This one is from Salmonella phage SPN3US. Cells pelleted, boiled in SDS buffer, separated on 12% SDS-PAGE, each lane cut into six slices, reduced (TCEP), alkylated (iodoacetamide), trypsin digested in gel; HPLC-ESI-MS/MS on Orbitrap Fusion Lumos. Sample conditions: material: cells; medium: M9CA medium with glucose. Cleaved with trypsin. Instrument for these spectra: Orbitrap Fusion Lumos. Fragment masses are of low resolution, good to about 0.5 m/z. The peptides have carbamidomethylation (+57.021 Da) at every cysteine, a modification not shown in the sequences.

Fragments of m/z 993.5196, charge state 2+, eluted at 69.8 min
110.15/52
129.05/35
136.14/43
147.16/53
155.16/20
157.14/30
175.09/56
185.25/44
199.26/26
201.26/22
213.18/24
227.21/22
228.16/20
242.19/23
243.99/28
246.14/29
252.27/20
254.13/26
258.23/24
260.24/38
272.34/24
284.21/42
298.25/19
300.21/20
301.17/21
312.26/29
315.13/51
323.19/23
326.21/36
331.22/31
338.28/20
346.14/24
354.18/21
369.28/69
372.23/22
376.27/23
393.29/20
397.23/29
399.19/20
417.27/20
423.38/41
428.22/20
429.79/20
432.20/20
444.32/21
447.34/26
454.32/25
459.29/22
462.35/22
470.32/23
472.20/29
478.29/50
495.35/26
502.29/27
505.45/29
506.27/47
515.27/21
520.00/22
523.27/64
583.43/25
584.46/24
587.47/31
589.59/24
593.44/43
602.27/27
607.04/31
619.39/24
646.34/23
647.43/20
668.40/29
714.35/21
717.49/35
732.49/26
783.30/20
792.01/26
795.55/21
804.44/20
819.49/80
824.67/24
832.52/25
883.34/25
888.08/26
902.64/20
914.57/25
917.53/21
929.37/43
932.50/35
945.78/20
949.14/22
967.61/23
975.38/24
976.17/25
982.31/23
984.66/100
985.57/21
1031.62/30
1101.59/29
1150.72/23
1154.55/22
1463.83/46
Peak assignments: y1 +K (147.16); y2 +L (260.24); y3 +Y (423.38); y5 +GL (593.44); y7 +PE (819.49); y10 +ATY (1154.55); y13 +PVI (1463.83); y13++ (732.49); b5 (523.27); b8 +PVI (832.52); y1-H2O (129.05); y2-H2O (242.19); b3-NH3 (254.13); b4-NH3 (369.28); b5-NH3 (506.27); b6-H2O (602.27); a5 (495.35); a8 (804.44); precursor-H2O++ (984.66); imm. H (110.15); imm. Y (136.14)
Candidate: QAADHPVIATYPEGLYLK, very strong
PTMs: none
Chemical formula: C92H140N22O27
Calculated mass: 1985.0258 Da
Error: -0.6 ppm
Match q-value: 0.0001
Precursor neutral mass: 1985.025 Da
Order taken from the database: Q1-H5, P6-I8, A9-Y11, P12-E13, G14-L15